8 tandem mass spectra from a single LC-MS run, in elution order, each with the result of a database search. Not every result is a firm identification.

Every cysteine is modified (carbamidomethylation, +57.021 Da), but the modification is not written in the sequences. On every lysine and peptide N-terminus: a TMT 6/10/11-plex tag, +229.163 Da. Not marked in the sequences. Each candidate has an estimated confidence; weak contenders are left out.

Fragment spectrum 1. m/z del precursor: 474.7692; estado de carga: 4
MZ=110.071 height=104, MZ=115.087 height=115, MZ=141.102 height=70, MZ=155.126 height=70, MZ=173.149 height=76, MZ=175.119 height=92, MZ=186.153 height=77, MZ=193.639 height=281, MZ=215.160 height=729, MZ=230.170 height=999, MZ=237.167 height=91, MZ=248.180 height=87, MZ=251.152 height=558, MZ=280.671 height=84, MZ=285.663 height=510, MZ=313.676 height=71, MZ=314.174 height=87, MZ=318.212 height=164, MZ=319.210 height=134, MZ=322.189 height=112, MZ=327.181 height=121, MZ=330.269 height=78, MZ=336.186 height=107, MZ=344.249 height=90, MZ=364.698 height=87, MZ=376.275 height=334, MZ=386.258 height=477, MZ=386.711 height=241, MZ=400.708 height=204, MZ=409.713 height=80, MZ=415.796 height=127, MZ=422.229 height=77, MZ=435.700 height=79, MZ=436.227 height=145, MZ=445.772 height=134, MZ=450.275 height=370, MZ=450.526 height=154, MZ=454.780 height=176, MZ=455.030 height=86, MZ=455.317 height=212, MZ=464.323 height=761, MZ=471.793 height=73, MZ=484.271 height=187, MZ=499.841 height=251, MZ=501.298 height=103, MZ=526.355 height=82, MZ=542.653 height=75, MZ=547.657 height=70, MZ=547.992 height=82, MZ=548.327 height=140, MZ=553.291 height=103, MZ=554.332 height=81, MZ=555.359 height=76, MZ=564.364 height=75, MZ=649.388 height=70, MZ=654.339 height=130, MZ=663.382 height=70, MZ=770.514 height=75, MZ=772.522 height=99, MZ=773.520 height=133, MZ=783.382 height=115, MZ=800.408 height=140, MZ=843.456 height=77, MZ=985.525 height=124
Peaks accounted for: 193.639 is b1++, 230.170 is cleaved tag, 237.167 is y2++, 251.152 is b2++, 285.663 is b3-H3PO4++, 336.186 is b4-H3PO4++, 376.275 is y1, 400.708 is b5-H3PO4++, 415.796 is y3++, 436.227 is b6-H3PO4++, 450.275 is prec-H3PO4++++, 450.526 is prec-H3PO4++++ iso1, 455.317 is y2-H2O, 464.323 is y4++, 484.271 is b2-NH3, 499.841 is y5++, 501.298 is b2, 526.355 is int(APK), 555.359 is y6-H2O++, 564.364 is y6++, 663.382 is b8-H3PO4++, 800.408 is b5-H3PO4
Interpretation: RDS[+79.9663]TEAPKPK, probability 0.95
Modifications: phosphorylation on S3; Theoretical neutral mass: 1895.0486 Da; Backbone bonds with an ion: 8 of 9; Taxon: Homo sapiens

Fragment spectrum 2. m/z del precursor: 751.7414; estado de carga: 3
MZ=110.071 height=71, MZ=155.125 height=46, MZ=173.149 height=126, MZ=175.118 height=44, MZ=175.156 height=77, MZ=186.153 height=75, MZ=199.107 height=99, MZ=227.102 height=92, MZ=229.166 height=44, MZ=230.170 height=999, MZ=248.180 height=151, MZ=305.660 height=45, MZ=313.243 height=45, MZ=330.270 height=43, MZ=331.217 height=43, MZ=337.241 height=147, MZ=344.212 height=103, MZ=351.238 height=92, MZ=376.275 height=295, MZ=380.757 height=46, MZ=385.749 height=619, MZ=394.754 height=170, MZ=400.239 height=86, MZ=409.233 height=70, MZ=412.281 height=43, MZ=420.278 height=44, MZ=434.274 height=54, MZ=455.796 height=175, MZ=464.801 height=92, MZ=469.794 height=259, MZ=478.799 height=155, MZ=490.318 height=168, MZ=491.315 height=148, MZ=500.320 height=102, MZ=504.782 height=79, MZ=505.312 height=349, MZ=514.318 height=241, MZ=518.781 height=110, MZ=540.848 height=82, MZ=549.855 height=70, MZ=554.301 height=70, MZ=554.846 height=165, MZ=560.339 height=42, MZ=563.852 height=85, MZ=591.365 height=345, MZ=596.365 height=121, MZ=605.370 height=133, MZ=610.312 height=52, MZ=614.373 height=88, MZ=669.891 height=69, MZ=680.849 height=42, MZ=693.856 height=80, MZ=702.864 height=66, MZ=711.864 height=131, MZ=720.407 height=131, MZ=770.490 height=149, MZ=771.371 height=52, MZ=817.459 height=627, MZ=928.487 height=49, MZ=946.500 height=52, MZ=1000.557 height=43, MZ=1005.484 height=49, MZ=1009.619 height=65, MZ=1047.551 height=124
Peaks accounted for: 199.107 is int(EP-CO), 227.102 is int(EP), 230.170 is cleaved tag, 344.212 is b1, 351.238 is b2++, 376.275 is y1, 385.749 is b3-H3PO4++, 409.233 is y5++, 434.274 is b4-H3PO4++, 469.794 is b5-H3PO4++, 490.318 is y2, 505.312 is b6-H3PO4++, 518.781 is b5++, 554.301 is b6++, 554.846 is b7-H3PO4++, 591.365 is y3, 605.370 is b8-H3PO4++, 669.891 is b9-H3PO4++, 720.407 is y4, 770.490 is b3-H3PO4, 817.459 is y5, 928.487 is y6-H2O, 946.500 is y6, 1009.619 is b6-H3PO4, 1047.551 is y7
Interpretation: NKS[+79.9663]PAAVTEPETNK, probability 0.99
Modifications: phosphorylation on S3; Theoretical neutral mass: 2252.2022 Da; Backbone bonds with an ion: 11 of 13; Taxon: Homo sapiens

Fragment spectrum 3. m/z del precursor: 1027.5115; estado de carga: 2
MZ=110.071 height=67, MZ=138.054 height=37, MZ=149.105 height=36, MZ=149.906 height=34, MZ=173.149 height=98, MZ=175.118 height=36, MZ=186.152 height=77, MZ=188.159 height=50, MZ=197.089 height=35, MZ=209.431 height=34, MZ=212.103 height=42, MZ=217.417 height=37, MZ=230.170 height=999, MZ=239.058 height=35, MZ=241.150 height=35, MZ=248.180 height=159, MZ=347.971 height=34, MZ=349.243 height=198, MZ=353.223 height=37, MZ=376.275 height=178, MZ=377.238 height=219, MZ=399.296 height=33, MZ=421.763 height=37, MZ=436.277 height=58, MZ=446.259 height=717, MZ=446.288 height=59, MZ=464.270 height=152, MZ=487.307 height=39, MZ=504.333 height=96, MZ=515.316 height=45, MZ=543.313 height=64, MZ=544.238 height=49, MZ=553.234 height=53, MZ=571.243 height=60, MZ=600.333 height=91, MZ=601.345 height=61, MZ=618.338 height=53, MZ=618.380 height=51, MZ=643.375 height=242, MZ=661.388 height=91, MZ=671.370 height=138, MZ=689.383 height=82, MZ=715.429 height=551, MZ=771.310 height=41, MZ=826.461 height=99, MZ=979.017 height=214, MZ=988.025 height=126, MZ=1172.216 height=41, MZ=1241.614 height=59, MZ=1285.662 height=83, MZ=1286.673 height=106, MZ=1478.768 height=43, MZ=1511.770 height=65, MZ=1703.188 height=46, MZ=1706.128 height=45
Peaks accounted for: 212.103 is int(PN), 230.170 is cleaved tag, 349.243 is a1, 376.275 is y1, 377.238 is b1, 446.259 is b2-H3PO4, 487.307 is y2-NH3, 504.333 is y2, 543.313 is b3-H3PO4, 544.238 is b2, 600.333 is b4-H3PO4, 601.345 is y3-NH3, 618.380 is y3, 671.370 is b5-H3PO4, 715.429 is y4, 826.461 is y5-NH3, 1241.614 is b12-H3PO4, 1285.662 is y11, 1286.673 is y11 iso1
Interpretation: FS[+79.9663]PGAPGGSGSQPNQK, probability 0.98
Modifications: phosphorylation on S2; Theoretical neutral mass: 2053.0036 Da; Backbone bonds with an ion: 7 of 15; Taxon: Homo sapiens

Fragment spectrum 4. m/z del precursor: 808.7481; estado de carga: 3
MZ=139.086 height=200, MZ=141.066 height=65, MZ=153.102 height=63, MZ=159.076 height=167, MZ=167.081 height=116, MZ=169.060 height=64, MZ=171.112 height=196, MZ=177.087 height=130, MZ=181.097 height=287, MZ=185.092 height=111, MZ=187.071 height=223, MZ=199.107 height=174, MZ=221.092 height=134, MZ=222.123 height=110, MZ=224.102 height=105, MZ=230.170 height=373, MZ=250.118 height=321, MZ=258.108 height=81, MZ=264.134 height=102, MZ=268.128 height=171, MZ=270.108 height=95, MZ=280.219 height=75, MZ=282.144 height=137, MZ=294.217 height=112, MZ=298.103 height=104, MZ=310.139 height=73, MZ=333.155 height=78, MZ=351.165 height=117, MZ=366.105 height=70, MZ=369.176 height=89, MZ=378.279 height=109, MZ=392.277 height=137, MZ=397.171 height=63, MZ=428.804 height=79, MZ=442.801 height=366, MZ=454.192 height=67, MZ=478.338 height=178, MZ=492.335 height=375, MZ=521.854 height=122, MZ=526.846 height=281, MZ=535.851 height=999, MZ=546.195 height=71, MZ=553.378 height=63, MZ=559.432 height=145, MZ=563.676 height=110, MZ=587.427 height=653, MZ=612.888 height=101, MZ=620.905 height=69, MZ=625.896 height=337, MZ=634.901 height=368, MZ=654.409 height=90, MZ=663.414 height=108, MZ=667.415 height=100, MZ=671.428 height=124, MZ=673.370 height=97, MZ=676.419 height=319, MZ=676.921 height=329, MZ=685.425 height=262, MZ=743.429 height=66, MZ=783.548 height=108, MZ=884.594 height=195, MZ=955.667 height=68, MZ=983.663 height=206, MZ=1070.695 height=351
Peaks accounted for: 159.076 is y2-H2O, 167.081 is int(SP-H2O), 169.060 is int(EG-H2O), 171.112 is int(PT-CO), 177.087 is y2, 181.097 is int(PT-H2O), 185.092 is int(SP), 187.071 is int(EG), 199.107 is int(PT), 230.170 is cleaved tag, 258.108 is int(GEA), 294.217 is b1++, 366.105 is int(PTS[+79.9663]), 392.277 is b3++, 442.801 is b4++, 492.335 is b5++, 526.846 is b6-H2O++, 535.851 is b6++, 559.432 is a1, 587.427 is b1, 625.896 is b8-H2O++, 634.901 is b8++, 676.419 is b9-H2O++, 676.921 is b9-H2O++ iso1, 685.425 is b9++, 783.548 is b3, 884.594 is b4, 955.667 is a5, 983.663 is b5, 1070.695 is b6
Interpretation: KPVTVSPTTPTS[+79.9663]PTEGEAS, probability 0.45; KPVTVSPTT[+79.9663]PTSPTEGEAS, probability 0.15; KPVTVSPTTPTSPT[+79.9663]EGEAS, probability 0.15; KPVTVSPTTPT[+79.9663]SPTEGEAS, probability 0.10
Same sequence; the site is what is uncertain.
Taxon: Homo sapiens

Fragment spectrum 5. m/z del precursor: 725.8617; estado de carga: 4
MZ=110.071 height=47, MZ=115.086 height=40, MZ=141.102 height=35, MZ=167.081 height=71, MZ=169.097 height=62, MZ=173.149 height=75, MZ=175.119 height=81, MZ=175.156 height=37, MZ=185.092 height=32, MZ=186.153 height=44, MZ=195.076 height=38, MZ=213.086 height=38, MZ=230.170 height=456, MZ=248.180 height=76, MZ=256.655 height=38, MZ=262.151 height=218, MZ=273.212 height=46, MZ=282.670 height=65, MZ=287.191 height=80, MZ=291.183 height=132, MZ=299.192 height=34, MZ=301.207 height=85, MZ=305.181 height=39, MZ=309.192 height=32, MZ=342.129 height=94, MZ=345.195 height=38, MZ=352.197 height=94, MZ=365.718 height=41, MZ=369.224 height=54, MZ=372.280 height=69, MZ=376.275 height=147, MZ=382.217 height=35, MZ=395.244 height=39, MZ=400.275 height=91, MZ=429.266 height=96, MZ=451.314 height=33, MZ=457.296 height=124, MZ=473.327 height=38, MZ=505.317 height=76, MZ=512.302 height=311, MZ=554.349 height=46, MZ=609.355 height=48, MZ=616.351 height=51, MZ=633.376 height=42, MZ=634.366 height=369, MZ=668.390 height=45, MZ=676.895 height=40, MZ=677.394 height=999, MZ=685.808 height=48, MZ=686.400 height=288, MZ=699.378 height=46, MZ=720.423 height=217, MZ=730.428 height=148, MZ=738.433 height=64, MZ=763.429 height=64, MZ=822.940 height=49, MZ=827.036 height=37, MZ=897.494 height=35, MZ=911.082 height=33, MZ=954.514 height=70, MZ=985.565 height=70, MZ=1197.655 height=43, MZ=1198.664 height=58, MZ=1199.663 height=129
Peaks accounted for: 230.170 is cleaved tag, 273.212 is a1, 301.207 is b1, 365.718 is y4++, 376.275 is y1, 429.266 is b2, 505.317 is y2, 512.302 is b3-H3PO4, 609.355 is b4-H3PO4, 616.351 is y3-NH3, 633.376 is y3, 730.428 is y4, 763.429 is b6-H3PO4, 822.940 is y11-H3PO4++
Interpretation: AQT[+79.9663]PPGPSLSGSKS[+79.9663]PCPQEK, probability 0.65; AQT[+79.9663]PPGPSLS[+79.9663]GSKSPCPQEK, probability 0.15; AQT[+79.9663]PPGPSLSGS[+79.9663]KSPCPQEK, probability 0.15
Same sequence; the site is what is uncertain.
Taxon: Homo sapiens

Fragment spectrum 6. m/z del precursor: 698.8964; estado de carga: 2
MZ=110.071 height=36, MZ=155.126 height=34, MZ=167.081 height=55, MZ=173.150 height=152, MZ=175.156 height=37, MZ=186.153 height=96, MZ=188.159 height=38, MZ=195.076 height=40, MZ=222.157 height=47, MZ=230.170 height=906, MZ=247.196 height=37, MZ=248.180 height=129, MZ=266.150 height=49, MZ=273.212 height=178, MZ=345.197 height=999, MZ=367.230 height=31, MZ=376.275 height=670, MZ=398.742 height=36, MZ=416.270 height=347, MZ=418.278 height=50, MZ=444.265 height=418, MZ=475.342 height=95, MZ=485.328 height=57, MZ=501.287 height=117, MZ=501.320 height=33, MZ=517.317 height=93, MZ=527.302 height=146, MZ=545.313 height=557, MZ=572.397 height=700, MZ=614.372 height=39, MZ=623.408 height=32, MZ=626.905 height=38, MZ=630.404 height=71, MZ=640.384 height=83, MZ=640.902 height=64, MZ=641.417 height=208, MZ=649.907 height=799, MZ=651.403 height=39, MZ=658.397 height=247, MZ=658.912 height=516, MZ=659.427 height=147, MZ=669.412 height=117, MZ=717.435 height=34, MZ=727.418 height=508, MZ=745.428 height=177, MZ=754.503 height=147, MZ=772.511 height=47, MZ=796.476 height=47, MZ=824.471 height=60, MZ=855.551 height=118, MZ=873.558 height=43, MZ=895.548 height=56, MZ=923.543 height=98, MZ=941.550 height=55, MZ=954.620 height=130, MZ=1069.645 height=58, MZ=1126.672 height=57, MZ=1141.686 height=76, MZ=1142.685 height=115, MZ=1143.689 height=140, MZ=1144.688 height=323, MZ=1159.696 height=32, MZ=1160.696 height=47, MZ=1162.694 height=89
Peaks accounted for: 230.170 is cleaved tag, 345.197 is b1, 376.275 is y1, 416.270 is a2, 444.265 is b2, 475.342 is y2, 517.317 is a3, 527.302 is b3-H2O, 545.313 is b3, 572.397 is y3, 630.404 is a4, 640.384 is b4-H2O, 641.417 is y4-H3PO4, 649.907 is prec-H3PO4++, 658.397 is b4, 727.418 is b5-H3PO4, 754.503 is y5-H3PO4, 824.471 is b6-H3PO4, 855.551 is y6-H3PO4, 923.543 is b7-H3PO4, 954.620 is y7-H3PO4
Interpretation: DVTLS[+79.9663]PVK, probability 0.99
Modifications: phosphorylation on S5; Theoretical neutral mass: 1395.7780 Da; Backbone bonds with an ion: 7 of 7; Taxon: Homo sapiens

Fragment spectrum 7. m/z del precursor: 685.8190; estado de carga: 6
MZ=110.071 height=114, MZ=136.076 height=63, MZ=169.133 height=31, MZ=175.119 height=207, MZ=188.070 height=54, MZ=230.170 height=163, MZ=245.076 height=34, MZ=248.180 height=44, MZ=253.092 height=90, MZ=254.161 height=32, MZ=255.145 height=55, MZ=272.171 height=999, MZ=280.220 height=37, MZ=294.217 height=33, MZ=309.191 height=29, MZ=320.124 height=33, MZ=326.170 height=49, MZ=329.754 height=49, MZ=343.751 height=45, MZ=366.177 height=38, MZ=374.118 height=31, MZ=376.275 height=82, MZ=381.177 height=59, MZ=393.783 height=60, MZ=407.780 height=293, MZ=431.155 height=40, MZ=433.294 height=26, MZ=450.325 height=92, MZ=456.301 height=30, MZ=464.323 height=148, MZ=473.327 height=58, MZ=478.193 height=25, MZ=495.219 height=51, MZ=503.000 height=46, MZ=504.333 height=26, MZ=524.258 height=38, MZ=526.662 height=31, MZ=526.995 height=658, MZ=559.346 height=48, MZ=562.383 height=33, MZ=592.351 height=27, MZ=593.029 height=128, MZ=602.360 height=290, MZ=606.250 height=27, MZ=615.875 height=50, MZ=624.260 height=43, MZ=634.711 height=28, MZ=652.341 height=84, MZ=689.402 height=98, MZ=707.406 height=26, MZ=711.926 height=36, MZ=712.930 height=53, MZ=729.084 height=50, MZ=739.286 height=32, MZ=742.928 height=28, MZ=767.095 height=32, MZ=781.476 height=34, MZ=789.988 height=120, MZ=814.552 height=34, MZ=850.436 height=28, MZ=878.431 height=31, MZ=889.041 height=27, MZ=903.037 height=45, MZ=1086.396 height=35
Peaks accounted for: 110.071 is imm. H, 136.076 is imm. Y, 175.119 is y1, 230.170 is cleaved tag, 245.076 is int(ED), 253.092 is int(HD), 254.161 is y2-H2O, 255.145 is y2-NH3, 272.171 is y2, 294.217 is b1++, 326.170 is int(EPV), 343.751 is b2++, 366.177 is int(IHD), 374.118 is int(EED), 407.780 is b3++, 456.301 is b8+++, 464.323 is b4++, 495.219 is int(EIHD), 504.333 is b5-NH3++, 524.258 is y4, 526.995 is b10+++, 559.346 is b11+++, 562.383 is b6++, 602.360 is b12+++, 634.711 is b13+++, 652.341 is int(PVSRPD), 781.476 is b10-NH3++, 789.988 is b10++, 814.552 is b3, 903.037 is b12++
Interpretation: KVQIPVSRPDPEPVS[+79.9663]DNEEDSY[+79.9663]DEEIHDPR, probability 0.40; KVQIPVSRPDPEPVSDNEEDS[+79.9663]Y[+79.9663]DEEIHDPR, probability 0.30; KVQIPVSRPDPEPVS[+79.9663]DNEEDS[+79.9663]YDEEIHDPR, probability 0.20
Same sequence; the site is what is uncertain.
Taxon: Homo sapiens

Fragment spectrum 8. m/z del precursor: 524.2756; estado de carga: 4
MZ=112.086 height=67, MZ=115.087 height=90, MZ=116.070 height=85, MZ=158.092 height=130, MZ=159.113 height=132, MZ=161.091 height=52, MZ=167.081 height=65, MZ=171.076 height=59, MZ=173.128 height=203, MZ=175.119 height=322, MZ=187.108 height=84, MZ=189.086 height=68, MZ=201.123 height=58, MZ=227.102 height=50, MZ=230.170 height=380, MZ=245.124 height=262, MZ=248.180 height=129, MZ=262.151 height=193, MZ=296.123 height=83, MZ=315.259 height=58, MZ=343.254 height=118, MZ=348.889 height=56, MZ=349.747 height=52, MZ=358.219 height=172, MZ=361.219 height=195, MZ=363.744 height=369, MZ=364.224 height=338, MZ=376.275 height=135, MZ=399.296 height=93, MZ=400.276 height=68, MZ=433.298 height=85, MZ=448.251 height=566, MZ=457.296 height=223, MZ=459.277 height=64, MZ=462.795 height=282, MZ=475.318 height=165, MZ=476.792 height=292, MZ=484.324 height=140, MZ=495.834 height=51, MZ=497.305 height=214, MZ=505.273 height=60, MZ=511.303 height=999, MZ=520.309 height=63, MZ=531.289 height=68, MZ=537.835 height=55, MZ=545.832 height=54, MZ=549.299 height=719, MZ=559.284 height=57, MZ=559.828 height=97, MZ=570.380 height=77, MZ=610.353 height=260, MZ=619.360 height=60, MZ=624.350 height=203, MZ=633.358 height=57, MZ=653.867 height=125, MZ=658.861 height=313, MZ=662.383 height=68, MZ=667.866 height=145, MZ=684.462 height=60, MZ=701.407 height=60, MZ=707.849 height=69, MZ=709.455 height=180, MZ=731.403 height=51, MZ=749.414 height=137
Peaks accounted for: 112.086 is imm. R-NH3, 158.092 is y1-NH3, 159.113 is int(SV-CO), 161.091 is int(TS-CO), 171.076 is int(TS-H2O), 173.128 is int(SL-CO), 175.119 is y1, 187.108 is int(SV), 189.086 is int(TS), 201.123 is int(SL), 227.102 is int(PE), 230.170 is cleaved tag, 245.124 is y2-NH3, 262.151 is y2, 315.259 is a1, 343.254 is b1, 361.219 is y3, 363.744 is b5++, 400.276 is b2, 448.251 is y4, 457.296 is b3, 476.792 is b7++, 511.303 is b8-H3PO4++, 531.289 is y5-H2O, 549.299 is y5, 559.828 is b9-H3PO4++, 570.380 is b4, 624.350 is b10-H3PO4++, 662.383 is y6, 667.866 is b11-H3PO4++, 707.849 is b11-H2O++, 709.455 is b5-NH3, 731.403 is y7-H2O, 749.414 is y7
Interpretation: LGGLRPES[+79.9663]PESLTSVSR, probability 0.99
Modifications: phosphorylation on S8; Theoretical neutral mass: 2093.0721 Da; Backbone bonds with an ion: 13 of 16; Taxon: Homo sapiens

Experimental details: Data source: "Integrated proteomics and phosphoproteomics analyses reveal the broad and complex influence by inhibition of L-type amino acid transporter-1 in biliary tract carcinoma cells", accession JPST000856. This sample is of Homo sapiens origin. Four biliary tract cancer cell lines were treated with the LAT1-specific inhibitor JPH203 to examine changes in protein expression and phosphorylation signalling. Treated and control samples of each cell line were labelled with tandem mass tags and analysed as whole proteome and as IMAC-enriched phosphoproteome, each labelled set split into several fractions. Experimental condition: strain: HuCCT1; material: biliary tract cancer cells; extract: IMAC phosphopeptide enrichment. Digestion enzyme: trypsin. Instrument for these spectra: Q Exactive.